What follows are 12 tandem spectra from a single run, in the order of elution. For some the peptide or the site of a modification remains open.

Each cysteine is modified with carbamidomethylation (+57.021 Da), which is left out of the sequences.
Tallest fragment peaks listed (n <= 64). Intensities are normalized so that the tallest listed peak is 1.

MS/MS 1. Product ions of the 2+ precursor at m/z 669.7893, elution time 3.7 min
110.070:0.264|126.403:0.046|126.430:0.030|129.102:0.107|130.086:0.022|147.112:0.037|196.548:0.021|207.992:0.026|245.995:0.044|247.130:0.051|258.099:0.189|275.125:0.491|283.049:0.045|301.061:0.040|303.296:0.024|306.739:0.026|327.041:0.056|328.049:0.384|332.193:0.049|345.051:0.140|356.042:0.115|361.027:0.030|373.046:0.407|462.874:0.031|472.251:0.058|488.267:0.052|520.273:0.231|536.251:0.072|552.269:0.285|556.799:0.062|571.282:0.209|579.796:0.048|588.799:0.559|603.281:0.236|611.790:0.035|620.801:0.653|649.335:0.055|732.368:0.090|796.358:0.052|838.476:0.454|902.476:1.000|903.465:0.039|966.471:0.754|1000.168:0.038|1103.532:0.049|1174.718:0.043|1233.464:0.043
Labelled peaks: none
ID: no peptide assigned

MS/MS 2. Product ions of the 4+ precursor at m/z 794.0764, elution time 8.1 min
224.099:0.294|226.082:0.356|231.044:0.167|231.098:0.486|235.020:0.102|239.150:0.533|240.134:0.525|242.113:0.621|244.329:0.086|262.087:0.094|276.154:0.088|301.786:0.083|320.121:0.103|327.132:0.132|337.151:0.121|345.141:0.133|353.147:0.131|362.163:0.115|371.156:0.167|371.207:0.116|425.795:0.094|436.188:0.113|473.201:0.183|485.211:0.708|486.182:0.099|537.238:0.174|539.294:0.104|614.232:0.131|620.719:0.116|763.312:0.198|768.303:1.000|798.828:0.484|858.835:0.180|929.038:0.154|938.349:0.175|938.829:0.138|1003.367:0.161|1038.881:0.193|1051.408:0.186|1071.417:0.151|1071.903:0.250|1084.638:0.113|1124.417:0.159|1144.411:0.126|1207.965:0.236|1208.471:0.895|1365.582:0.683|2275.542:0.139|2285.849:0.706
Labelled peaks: none
ID: no reliable match

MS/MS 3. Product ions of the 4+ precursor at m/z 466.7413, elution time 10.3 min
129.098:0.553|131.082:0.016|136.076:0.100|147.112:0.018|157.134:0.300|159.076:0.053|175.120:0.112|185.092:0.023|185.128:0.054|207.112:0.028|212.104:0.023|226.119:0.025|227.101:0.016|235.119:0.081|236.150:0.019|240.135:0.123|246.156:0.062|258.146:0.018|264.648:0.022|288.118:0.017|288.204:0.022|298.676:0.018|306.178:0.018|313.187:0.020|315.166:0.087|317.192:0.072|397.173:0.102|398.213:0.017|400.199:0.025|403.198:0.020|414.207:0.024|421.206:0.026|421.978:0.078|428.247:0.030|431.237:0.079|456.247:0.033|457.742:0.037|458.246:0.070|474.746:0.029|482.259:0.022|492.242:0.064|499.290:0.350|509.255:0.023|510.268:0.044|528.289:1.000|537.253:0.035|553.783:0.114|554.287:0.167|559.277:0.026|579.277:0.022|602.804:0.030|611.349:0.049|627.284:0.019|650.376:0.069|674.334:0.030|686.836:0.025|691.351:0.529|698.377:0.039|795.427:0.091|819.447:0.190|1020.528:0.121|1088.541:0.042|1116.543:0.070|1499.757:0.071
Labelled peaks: [(528.289, "b(5)"), (691.351, "b(6)"), (240.135, "b(3)-H2O"), (175.120, "y(1)"), (136.076, "Imm-Y"), (315.166, "VNT internal"), (159.076, "b(2)"), (674.334, "b(6)-NH3"), (288.204, "y(2)"), (264.648, "b(5)(2+)"), (258.146, "b(3)"), (131.082, "a(2)")]
ID: ASVRNYDVEMPVNTIR
Est. probability: 35%
Other candidates: anything else, probability 65%

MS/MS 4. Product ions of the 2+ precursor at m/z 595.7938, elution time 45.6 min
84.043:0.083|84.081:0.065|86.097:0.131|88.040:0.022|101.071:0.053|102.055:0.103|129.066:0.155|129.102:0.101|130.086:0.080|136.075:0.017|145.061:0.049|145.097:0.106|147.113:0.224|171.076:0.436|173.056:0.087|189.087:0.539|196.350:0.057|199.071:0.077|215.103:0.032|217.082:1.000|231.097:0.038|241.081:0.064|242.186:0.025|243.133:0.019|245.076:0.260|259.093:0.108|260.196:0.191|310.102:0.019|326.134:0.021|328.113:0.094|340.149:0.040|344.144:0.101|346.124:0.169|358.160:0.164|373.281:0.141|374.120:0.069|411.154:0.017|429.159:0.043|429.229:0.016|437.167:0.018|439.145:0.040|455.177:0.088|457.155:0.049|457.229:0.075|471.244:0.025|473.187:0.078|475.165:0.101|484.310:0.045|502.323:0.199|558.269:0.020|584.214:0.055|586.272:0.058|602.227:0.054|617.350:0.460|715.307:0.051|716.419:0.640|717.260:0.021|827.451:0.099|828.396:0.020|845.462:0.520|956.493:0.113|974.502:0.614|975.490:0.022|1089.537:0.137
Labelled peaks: [(716.419, "y(5)"), (845.462, "y(6)"), (346.124, "b(3)"), (1089.537, "y(8)"), (102.055, "Imm-E"), (475.165, "b(4)"), (827.451, "y(6)-H2O"), (328.113, "b(3)-H2O"), (84.043, "Imm-E-H2O"), (374.120, "EDE internal"), (84.081, "Imm-K-NH3"), (101.071, "Imm-Q"), (457.155, "b(4)-H2O"), (231.097, "b(2)"), (88.040, "Imm-D")]
ID: TEDEKEQRR
Est. probability: 40%
Other candidates: anything else, probability 60%

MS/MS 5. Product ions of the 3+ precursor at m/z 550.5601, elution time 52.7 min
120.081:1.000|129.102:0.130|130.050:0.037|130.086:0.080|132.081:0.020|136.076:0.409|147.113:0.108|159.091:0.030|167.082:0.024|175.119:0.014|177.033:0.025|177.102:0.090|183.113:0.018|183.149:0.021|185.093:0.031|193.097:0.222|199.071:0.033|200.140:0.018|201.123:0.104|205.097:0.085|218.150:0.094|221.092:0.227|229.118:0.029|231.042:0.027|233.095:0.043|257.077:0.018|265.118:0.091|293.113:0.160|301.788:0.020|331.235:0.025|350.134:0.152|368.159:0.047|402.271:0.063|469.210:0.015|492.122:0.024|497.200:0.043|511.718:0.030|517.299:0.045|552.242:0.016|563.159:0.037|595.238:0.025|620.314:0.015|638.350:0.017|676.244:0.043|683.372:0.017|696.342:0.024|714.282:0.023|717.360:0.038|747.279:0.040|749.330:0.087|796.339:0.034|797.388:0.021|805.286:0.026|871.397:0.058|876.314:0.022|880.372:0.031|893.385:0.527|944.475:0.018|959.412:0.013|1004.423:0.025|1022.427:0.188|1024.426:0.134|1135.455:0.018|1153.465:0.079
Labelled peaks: none
ID: unidentified

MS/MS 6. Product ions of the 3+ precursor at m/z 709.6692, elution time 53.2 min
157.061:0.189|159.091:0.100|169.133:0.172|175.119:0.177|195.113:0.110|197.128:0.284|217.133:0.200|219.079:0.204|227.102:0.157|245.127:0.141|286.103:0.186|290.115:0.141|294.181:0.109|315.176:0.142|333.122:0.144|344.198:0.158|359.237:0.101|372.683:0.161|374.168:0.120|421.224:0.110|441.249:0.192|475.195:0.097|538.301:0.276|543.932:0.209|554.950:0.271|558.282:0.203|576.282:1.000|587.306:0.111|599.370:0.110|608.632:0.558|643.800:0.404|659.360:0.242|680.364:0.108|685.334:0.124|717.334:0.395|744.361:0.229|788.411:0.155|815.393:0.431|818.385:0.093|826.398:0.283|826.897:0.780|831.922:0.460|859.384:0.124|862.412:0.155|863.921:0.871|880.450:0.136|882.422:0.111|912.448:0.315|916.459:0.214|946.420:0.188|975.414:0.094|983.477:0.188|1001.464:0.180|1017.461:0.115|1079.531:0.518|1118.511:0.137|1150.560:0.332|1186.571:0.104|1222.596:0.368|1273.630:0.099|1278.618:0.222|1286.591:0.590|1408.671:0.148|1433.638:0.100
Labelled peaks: none
ID: none found
Part of the spectrum fits: NAM[Oxidation]AAPFEQAYQEHYALR (3+), giving y(1) 175.119, b(3) 333.122, b(5) 475.195, y(5) 659.360, y(7) 916.459, y(8) 1079.531, y(9) 1150.560, y(10) 1278.618

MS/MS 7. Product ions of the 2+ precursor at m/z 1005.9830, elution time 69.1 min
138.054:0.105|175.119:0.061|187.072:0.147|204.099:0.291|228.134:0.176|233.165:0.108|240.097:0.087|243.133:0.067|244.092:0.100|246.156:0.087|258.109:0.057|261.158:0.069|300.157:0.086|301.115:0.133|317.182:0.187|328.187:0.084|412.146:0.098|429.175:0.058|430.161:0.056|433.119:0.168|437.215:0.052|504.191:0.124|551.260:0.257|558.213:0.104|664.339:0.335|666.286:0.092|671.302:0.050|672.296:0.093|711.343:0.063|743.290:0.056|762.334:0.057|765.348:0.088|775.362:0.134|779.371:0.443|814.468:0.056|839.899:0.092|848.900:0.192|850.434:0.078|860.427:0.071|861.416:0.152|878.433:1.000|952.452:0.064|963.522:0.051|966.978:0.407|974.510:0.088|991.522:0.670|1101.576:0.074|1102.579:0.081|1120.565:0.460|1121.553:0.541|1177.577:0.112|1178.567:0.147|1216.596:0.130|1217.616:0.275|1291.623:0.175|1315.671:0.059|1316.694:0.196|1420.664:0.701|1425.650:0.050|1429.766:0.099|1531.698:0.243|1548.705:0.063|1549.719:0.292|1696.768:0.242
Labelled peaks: none
ID: no reliable match

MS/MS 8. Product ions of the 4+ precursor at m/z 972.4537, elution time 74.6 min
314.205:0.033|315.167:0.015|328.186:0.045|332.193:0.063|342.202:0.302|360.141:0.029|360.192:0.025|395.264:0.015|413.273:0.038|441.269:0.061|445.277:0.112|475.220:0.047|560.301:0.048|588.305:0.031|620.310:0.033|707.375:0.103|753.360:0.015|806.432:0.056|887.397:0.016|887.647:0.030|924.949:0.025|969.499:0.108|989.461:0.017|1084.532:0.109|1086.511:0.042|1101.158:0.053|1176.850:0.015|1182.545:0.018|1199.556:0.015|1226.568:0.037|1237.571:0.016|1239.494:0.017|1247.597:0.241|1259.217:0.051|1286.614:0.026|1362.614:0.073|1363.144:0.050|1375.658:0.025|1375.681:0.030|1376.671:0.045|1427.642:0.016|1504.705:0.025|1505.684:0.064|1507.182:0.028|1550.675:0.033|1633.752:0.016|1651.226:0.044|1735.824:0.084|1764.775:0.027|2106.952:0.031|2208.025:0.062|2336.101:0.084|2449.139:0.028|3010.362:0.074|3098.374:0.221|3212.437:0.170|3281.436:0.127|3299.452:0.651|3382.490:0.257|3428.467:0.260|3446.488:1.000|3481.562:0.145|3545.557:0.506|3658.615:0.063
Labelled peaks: none
ID: unidentified
Part of the spectrum fits: IDIVM[Oxidation]SNSGTESWDKTEEITEEKYDYVFDLNAK (4+), giving y(3) 332.193, b(3) 342.202, b(4) 441.269, y(4) 445.277, y(5) 560.301, b(5) 588.305, y(6) 707.375, y(8) 969.499, y(9) 1084.532, y(10) 1247.597, y(11) 1375.681

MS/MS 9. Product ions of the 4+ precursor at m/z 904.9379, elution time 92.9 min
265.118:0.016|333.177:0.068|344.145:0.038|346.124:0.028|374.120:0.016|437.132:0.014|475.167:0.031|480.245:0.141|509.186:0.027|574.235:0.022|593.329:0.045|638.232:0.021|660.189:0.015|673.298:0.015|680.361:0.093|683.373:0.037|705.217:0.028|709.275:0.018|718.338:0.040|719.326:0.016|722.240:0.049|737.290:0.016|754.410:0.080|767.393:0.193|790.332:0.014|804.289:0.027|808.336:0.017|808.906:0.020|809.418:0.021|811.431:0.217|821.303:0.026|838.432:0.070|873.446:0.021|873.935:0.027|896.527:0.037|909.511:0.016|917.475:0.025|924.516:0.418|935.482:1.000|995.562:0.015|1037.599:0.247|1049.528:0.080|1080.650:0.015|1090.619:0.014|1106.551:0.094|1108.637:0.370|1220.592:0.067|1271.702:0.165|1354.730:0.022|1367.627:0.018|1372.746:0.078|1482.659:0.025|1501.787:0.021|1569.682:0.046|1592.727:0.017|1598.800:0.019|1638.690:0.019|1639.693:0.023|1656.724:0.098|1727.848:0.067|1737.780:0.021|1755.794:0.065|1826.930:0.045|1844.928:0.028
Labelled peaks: none
ID: no peptide assigned

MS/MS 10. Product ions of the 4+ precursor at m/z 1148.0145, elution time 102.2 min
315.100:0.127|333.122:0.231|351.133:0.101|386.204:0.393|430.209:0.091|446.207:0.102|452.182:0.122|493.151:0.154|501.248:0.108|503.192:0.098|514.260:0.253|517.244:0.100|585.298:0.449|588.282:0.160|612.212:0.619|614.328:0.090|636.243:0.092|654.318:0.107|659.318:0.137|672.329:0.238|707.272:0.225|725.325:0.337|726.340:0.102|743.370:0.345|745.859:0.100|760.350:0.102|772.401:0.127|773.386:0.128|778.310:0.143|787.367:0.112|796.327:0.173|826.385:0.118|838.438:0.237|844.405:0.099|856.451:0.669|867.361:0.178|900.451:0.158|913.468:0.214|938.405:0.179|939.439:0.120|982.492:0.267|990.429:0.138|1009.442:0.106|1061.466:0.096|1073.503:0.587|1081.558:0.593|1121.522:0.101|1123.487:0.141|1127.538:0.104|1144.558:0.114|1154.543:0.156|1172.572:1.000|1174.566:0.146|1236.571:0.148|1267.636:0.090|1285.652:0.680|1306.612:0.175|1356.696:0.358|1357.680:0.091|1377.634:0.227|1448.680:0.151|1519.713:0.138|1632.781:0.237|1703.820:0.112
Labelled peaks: none
ID: no confident match

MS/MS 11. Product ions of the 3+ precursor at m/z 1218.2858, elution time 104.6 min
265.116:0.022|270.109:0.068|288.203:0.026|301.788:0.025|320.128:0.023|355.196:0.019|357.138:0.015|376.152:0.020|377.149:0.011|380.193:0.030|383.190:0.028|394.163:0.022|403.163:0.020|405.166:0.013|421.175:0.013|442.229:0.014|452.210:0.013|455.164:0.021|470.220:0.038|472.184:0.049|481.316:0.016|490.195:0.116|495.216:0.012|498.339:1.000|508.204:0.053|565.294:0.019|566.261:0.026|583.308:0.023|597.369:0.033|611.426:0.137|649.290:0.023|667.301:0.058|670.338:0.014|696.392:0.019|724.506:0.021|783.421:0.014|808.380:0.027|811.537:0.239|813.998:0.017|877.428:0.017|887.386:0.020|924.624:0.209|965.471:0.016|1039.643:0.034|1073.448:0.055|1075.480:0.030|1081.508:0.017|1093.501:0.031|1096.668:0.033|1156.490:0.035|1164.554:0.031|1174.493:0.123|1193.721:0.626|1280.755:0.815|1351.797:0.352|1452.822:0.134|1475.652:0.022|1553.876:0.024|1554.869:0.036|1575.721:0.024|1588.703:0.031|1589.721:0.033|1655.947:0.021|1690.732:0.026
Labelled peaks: none
ID: no reliable match

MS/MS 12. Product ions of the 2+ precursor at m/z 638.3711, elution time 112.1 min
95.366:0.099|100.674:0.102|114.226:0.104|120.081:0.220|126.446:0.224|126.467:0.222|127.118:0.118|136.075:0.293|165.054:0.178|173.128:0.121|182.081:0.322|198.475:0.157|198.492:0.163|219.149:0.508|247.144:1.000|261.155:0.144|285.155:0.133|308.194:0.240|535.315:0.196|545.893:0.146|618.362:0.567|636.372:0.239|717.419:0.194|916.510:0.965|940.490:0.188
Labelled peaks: none
ID: no reliable match

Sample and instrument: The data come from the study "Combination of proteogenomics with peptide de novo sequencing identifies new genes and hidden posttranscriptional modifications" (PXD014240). Organism: Sordaria macrospora. Protein digestion was performed with trypsin.